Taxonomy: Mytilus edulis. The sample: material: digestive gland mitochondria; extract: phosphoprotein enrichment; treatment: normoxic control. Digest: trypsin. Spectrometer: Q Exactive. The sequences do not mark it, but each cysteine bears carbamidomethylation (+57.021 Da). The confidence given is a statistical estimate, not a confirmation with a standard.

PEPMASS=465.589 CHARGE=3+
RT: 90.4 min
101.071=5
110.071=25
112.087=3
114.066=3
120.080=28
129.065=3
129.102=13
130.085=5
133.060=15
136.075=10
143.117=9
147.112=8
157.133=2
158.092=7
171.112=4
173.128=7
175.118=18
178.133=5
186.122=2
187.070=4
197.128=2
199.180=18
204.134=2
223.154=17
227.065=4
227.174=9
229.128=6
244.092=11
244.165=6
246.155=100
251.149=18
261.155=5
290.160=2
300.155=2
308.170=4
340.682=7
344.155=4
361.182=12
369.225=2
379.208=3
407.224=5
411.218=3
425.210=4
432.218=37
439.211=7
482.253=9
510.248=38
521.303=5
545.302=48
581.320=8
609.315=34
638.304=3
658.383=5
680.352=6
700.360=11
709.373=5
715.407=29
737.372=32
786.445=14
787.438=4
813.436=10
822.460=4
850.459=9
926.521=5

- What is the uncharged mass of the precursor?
  1393.745 Da. Working: subtract the proton mass 1.00728 from the m/z, then multiply by 3.

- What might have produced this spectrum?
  {"HIGMAVAGLLADAR": 0.99}

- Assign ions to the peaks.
  175.118 [y1], 246.155 [y2], 361.182 [y3], 432.218 [y4], 545.302 [y5], 658.383 [y6], 715.407 [y7], 786.445 [y8], 251.149 [b2], 308.170 [b3], 439.211 [b4], 510.248 [b5], 609.315 [b6], 680.352 [b7], 340.682 [b7 2+], 737.372 [b8], 850.459 [b9], 158.092 [y1-NH3], 229.128 [y2-NH3], 344.155 [y3-NH3], 290.160 [b3-H2O], 223.154 [a2], 411.218 [a4], 482.253 [a5], 581.320 [a6], 709.373 [a8], 822.460 [a9], 101.071 [int(AG-CO)], 129.065 [int(AG)], 143.117 [int(IG-CO)], 171.112 [int(IG)], 187.070 [int(AD)], 199.180 [int(LL-CO)], 227.174 [int(LL)], 300.155 [int(LAD)], 110.071 [Imm-H], 112.087 [Imm-R-NH3]

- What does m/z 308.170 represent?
  Identity of m/z 308.170: b3 - the first 3 residues (HIG), charge 1+.